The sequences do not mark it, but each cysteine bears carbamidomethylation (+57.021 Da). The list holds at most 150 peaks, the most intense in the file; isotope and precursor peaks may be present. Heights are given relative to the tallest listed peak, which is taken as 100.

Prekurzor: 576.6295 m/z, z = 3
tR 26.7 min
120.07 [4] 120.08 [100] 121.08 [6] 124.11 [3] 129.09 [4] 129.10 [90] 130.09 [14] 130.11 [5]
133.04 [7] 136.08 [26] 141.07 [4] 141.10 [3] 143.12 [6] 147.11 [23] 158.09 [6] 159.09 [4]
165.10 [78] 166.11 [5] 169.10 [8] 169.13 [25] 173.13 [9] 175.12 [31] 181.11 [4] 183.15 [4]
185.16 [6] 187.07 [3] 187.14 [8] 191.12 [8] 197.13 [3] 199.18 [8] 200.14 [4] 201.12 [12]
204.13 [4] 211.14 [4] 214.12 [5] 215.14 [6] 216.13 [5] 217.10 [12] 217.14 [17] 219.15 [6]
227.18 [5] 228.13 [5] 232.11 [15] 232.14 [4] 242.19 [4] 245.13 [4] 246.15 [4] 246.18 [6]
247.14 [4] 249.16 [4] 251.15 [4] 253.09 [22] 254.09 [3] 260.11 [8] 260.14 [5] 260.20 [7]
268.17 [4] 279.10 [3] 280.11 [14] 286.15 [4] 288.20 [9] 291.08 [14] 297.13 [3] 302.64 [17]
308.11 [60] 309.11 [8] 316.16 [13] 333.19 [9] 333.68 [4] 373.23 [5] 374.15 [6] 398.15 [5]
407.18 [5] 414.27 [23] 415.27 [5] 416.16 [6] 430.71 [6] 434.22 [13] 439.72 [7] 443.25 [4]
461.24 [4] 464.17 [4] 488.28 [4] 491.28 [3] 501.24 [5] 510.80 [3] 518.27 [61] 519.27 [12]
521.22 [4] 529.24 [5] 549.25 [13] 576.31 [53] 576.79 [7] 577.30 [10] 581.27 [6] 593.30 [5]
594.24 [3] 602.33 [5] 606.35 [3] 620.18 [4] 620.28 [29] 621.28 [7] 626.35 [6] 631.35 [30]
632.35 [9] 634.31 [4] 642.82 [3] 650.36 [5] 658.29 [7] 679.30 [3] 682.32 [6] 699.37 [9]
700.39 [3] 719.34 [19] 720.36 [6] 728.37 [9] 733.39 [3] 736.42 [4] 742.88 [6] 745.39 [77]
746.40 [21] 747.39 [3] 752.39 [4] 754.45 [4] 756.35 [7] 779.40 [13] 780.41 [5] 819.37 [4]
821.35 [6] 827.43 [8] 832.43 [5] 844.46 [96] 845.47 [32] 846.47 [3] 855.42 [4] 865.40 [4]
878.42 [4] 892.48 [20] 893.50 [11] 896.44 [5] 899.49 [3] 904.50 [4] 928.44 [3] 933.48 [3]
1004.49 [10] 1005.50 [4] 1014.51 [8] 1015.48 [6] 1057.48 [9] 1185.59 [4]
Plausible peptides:
1. ADKEHLTTIVADMQR, probability 90%
Modifications: none
Chemical formula: C72H122N22O25S
Calculated mass: 1726.8672 Da
Error: -0.3 ppm
Intensity explained: 9%
Bond coverage: 9 of 14
Protein match: Transforming acidic coiled coil containing (EmuJ_000828050, A0A068YEN4)
Location: 210-224
Protein's organism: Echinococcus multilocularis
Neutral mass: 1726.867 Da
Residues whose order the peaks leave open: A1-D2, K3-H5, L6-T7, M13-Q14
Fragment ions: 175.12 y1; 620.28 y5; 719.34 y6; 549.25 y4; 434.22 y3; 621.28 y5 13C; 439.72 b8-H2O²⁺; 158.09 y1-NH3; 581.27 b5; 832.43 y7; 896.44 b8; 878.42 b8-H2O; 286.15 y2-NH3; 933.48 y8; 187.07 b2
Likely co-fragmented peptide: HDYIEYALK (2+, m/z 576.29): 147.11 y1; 253.09 b2; 260.20 y2; 416.16 b3; 529.24 b4; 658.29 b5; 736.42 y6; 821.35 b6; 899.49 y7; 1014.51 y8

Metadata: The sample originates from Echinococcus multilocularis. Sample conditions: material: metacestode vesicle tissue; method: nanoLC C18, Q Exactive, data-dependent label-free. Proteins were subjected to digestion with trypsin. How were the ions fragmented? By HCD.